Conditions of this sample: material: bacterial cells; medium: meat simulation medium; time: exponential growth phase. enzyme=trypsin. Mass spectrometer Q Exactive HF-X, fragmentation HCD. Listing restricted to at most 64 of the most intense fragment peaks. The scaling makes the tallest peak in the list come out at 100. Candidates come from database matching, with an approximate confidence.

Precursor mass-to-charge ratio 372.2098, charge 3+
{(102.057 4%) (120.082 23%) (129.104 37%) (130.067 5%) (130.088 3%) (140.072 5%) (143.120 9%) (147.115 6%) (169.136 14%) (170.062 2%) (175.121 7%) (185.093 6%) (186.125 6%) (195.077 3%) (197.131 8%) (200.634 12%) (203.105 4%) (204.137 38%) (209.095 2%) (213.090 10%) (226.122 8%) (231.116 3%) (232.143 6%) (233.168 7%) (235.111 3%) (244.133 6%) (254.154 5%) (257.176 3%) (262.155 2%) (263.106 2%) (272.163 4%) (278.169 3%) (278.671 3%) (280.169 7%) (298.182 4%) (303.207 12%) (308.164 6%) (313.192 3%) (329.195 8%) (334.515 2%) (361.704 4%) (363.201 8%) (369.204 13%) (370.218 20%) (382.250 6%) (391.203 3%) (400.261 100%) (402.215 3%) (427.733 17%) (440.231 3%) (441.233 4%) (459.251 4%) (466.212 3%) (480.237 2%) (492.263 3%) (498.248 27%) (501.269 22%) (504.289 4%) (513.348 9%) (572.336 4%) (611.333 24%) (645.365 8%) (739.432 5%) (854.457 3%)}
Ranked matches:
#1 IFDKIEHGR (99%)
PTMs: none
Formula: C50H79N15O14
Theoretical neutral mass: 1113.5931 Da
Precursor neutral mass: 1113.608 Da
Order not shown by the fragments: none
Ion assignments:
102.057	imm. E
120.082	imm. F
175.121	y1
232.143	y2
233.168	a2
244.133	b4-NH3²⁺
334.515	y8³⁺
361.704	y6-NH3²⁺
369.204	y3
370.218	y6²⁺
391.203	internal FDK
427.733	y7²⁺
480.237	y4-H2O
492.263	y8-H2O²⁺
498.248	y4
501.269	y8²⁺
504.289	b4
611.333	y5
739.432	y6
854.457	y7